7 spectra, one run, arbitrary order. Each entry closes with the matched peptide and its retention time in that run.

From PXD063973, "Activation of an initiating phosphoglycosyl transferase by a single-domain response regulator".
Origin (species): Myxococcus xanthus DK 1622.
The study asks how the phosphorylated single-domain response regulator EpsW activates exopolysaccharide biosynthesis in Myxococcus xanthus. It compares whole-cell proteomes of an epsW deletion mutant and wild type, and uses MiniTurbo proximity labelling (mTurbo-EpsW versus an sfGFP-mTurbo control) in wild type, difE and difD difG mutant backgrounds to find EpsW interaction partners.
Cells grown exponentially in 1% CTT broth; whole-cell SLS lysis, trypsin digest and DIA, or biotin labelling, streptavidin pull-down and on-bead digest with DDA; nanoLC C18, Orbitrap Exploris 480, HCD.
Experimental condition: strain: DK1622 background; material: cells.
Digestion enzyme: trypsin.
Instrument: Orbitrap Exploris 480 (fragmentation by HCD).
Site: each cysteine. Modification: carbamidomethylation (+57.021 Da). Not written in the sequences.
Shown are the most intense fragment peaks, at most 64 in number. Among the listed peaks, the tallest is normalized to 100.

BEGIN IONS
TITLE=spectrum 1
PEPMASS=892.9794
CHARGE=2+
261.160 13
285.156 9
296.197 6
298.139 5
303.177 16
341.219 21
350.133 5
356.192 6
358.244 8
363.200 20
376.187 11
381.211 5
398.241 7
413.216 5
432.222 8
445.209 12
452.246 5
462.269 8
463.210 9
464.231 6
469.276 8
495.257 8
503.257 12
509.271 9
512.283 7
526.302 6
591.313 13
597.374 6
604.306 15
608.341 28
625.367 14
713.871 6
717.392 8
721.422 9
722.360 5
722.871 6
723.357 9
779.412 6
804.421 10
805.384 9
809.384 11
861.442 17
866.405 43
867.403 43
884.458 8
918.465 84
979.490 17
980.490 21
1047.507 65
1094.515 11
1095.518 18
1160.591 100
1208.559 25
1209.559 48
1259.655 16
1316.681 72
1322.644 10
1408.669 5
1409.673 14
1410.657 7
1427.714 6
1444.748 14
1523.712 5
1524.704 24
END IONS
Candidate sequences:
1. LNLQGVLEGGSLTAEQR: 0.99
Fragment ions:
* 285.16 = internal QGV
* 303.18 = y2
* 341.22 = b3
* 356.19 = internal NLQ
* 398.24 = internal LQGV
* 413.22 = internal NLQG
* 432.22 = y3
* 452.25 = b4-NH3
* 469.28 = b4
* 503.26 = y4
* 509.27 = b5-NH3
* 526.30 = b5
* 597.37 = a6
* 604.31 = y5
* 608.34 = b6-NH3
* 625.37 = b6
* 713.87 = y14-H2O²⁺
* 717.39 = y6
* 721.42 = b7-NH3
* 722.87 = y14²⁺
* 779.41 = y15²⁺
* 804.42 = y7
* 861.44 = y8
* 884.46 = precursor-NH3²⁺
* 918.47 = y9
* 1047.51 = y10
* 1160.59 = y11
* 1259.66 = y12
* 1316.68 = y13
* 1427.71 = y14-NH3
* 1444.75 = y14
Further peaks fit a co-eluting peptide: IFDSLNDLGSMEVSTR, charge 2, m/z 892.43; its peaks: b2 261.16, y3 363.20, b3 376.19, y4 462.27, y5 591.31, y7 809.38, y8 866.41, y9 979.49, y10 1094.52, y11 1208.56, y13 1408.67
Elution time: 30.3 minutes

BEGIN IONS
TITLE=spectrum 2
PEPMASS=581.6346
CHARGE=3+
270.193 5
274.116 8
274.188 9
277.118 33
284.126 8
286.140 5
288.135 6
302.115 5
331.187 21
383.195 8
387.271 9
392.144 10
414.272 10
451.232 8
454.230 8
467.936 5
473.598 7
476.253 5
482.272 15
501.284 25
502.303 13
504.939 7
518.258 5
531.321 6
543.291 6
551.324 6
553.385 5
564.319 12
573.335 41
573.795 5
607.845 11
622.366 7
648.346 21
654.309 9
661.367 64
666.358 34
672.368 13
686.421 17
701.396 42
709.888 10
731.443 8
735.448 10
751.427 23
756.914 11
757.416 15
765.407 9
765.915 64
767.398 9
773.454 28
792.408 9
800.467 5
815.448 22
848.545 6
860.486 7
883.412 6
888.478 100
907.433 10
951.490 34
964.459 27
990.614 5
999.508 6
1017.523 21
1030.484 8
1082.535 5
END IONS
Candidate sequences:
1. IRPDPSIGDMPLFER: 0.99
Fragment ions:
* 270.19 = b2
* 286.14 = internal IGD
* 331.19 = y5²⁺
* 451.23 = y3
* 476.25 = b9²⁺
* 482.27 = b4
* 564.32 = y4
* 648.35 = b6-H2O
* 661.37 = y5
* 666.36 = b6
* 792.41 = y6
* 907.43 = y7
* 951.49 = b9
* 964.46 = y8
* 1082.54 = b10
Elution time: 28.5 minutes

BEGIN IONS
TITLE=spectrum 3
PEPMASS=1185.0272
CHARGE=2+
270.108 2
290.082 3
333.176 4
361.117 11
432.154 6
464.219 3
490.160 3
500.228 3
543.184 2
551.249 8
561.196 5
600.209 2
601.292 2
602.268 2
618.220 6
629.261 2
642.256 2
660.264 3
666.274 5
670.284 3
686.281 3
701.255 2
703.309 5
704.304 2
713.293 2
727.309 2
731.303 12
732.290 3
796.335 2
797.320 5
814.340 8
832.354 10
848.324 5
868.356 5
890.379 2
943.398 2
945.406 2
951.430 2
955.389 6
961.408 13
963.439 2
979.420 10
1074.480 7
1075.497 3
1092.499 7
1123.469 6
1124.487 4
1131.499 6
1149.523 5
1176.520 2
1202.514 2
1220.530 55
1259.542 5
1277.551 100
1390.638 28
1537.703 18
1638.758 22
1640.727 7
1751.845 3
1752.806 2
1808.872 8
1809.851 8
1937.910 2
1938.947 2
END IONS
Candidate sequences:
1. ACEAEGLTFIGPPASAMDSMGEK: 0.99
Fragment ions:
* 290.08 = internal CE
* 333.18 = y3
* 361.12 = b3
* 432.15 = b4
* 464.22 = y4
* 490.16 = internal CEAE
* 543.18 = b5-H2O
* 551.25 = y5
* 561.20 = b5
* 600.21 = b6-H2O
* 618.22 = b6
* 666.27 = y6
* 703.31 = a7
* 713.29 = b7-H2O
* 731.30 = b7
* 797.32 = y7
* 814.34 = b8-H2O
* 832.35 = b8
* 868.36 = y8
* 951.43 = a9
* 955.39 = y9
* 961.41 = b9-H2O
* 979.42 = b9
* 1074.48 = b10-H2O
* 1092.50 = b10
* 1123.47 = y11
* 1131.50 = b11-H2O
* 1149.52 = b11
* 1176.52 = precursor-NH3²⁺
* 1202.51 = y12-H2O
* 1220.53 = y12
* 1259.54 = y13-H2O
* 1277.55 = y13
* 1390.64 = y14
* 1537.70 = y15
* 1638.76 = y16
* 1751.85 = y17
* 1808.87 = y18
* 1937.91 = y19
Elution time: 31.6 minutes

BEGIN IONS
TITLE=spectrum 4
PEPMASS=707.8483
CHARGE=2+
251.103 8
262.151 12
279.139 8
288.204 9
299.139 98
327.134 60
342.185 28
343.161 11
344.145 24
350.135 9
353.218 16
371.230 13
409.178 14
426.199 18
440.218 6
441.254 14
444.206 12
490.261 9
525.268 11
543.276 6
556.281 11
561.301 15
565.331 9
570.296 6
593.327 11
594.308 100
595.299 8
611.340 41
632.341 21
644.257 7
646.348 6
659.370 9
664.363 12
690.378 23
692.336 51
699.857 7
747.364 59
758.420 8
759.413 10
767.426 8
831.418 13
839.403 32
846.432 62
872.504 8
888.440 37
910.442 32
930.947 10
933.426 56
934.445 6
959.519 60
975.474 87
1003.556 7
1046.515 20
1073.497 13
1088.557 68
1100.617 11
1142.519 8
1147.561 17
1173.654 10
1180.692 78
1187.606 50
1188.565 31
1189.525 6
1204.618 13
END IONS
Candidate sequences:
1. YYLSGGDELELR: 0.99
Fragment ions:
* 288.20 = y2
* 299.14 = a2
* 327.13 = b2
* 440.22 = b3
* 659.37 = y5
* 831.42 = y7
* 888.44 = y8
* 975.47 = y9
* 1088.56 = y10
Elution time: 25.3 minutes

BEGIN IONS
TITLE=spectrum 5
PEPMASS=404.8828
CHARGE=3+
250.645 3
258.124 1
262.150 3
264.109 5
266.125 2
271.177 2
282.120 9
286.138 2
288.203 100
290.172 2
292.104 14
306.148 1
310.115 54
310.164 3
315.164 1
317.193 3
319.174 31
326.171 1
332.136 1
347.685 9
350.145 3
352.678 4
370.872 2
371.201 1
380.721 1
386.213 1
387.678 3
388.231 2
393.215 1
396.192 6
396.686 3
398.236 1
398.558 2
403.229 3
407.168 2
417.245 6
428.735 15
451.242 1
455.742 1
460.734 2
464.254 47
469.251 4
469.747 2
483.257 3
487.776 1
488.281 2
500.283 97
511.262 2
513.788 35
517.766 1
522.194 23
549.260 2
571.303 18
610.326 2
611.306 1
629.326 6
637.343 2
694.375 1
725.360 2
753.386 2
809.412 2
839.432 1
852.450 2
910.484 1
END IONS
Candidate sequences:
1. ADVAARPDLER: 0.98
Fragment ions:
* 258.12 = y4-NH3²⁺
* 286.14 = b3
* 315.16 = y5²⁺
* 326.17 = internal PDL
* 393.22 = y6²⁺
* 417.25 = y3
* 428.74 = y7²⁺
* 455.74 = y8-NH3²⁺
* 464.25 = y8²⁺
* 513.79 = y9²⁺
* 571.30 = y10²⁺
* 629.33 = y5
* 839.43 = y7-NH3
* 910.48 = y8-NH3
Elution time: 12.3 minutes

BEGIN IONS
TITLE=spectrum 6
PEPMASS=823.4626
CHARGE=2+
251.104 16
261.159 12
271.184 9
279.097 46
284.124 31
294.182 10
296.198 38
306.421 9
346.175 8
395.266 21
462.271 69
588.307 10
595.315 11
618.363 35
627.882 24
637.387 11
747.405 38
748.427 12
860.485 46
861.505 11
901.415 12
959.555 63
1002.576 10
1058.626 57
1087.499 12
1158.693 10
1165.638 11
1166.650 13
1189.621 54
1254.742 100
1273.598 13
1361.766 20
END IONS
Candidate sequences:
1. YDIPVVVIEGVPAFK: 0.99
Fragment ions:
* 251.10 = a2
* 279.10 = b2
* 294.18 = y2
* 296.20 = internal PVV
* 395.27 = internal PVVV
* 462.27 = y4
* 588.31 = b5
* 618.36 = y6
* 627.88 = y12²⁺
* 747.41 = y7
* 860.49 = y8
* 959.56 = y9
* 1058.63 = y10
* 1166.65 = b11-H2O
* 1254.74 = y12
Elution time: 38.2 minutes

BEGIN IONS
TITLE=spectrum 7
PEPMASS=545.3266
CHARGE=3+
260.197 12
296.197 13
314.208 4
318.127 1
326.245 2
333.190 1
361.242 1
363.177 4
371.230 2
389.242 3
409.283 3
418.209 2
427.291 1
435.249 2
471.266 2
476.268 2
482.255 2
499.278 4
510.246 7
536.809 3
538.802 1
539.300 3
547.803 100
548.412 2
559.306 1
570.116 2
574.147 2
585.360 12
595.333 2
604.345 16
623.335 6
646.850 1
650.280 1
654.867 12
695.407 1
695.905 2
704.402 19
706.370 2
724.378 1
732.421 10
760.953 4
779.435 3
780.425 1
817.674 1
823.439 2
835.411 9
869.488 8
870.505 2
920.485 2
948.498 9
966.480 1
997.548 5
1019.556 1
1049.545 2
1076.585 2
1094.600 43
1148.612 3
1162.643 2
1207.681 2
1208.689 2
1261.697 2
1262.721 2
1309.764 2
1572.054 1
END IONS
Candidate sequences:
1. LLVTLPGAHFPVELK: 0.99
Fragment ions:
* 260.20 = y2
* 296.20 = internal LVT-H2O
* 314.21 = internal LVT
* 326.25 = b3
* 363.18 = internal PGAH
* 371.23 = y3-H2O
* 389.24 = y3
* 409.28 = b4-H2O
* 427.29 = b4
* 435.25 = y7²⁺
* 499.28 = y9²⁺
* 510.25 = internal PGAHF
* 538.80 = y10-H2O²⁺
* 547.80 = y10²⁺
* 585.36 = y5
* 595.33 = y11-H2O²⁺
* 604.35 = y11²⁺
* 654.87 = y12²⁺
* 695.41 = y13-H2O²⁺
* 695.91 = y13-H2O²⁺ 13C
* 704.40 = y13²⁺
* 732.42 = y6
* 760.95 = y14²⁺
* 869.49 = y7
* 997.55 = y9
* 1076.59 = y10-H2O
* 1094.60 = y10
* 1207.68 = y11
* 1208.69 = y11 13C
Elution time: 33.0 minutes